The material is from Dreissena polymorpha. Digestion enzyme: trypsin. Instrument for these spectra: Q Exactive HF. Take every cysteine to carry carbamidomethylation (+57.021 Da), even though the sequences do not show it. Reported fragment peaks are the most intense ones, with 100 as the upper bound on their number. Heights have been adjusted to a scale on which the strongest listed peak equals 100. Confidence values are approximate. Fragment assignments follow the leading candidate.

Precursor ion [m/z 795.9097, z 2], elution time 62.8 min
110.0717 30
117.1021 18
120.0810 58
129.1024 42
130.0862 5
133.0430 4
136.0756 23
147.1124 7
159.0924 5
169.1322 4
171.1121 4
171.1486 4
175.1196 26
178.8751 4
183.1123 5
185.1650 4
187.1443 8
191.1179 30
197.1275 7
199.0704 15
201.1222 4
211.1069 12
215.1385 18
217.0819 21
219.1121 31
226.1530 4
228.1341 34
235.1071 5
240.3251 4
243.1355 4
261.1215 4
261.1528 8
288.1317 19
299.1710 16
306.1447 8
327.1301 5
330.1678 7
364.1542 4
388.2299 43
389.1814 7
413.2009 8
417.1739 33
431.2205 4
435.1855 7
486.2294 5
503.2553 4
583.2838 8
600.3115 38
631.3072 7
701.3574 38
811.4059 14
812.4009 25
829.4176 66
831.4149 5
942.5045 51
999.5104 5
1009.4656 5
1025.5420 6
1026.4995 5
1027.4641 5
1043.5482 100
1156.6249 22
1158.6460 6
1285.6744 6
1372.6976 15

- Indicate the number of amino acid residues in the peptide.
  14 residues long.

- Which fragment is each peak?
  175.1196 y1 +R
388.2299 y3 +NV
503.2553 y4 +D
600.3115 y5 +P
701.3574 y6 +T
829.4176 y7 +Q
942.5045 y8 +I
1043.5482 y9 +T
1156.6249 y10 +I
1285.6744 y11 +E
1372.6976 y12 +S
219.1121 b2 +AF
306.1447 b3 +S
435.1855 b4 +E
486.2294 y4-NH3
583.2838 y5-NH3
811.4059 y7-H2O
812.4009 y7-NH3
1025.5420 y9-H2O
288.1317 b3-H2O
417.1739 b4-H2O
631.3072 b6-H2O
191.1179 a2
187.1443 int. IT-CO
197.1275 int. IT-H2O
199.0704 int. SE-H2O
215.1385 int. IT
217.0819 int. SE
235.1071 int. FS
243.1355 int. EI
327.1301 int. PDN
330.1678 int. SEI
120.0810 imm. F

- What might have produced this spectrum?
  AFSEITIQTPDNVR (prob. 99%)

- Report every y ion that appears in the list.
  y1, y3, y4, y5, y6, y7, y8, y9, y10, y11 and y12.

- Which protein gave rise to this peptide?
  Alpha-2-macroglobulin (DPMN_107739, A0A9D4K7I7), residues 180 to 193.

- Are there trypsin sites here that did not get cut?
  There are none.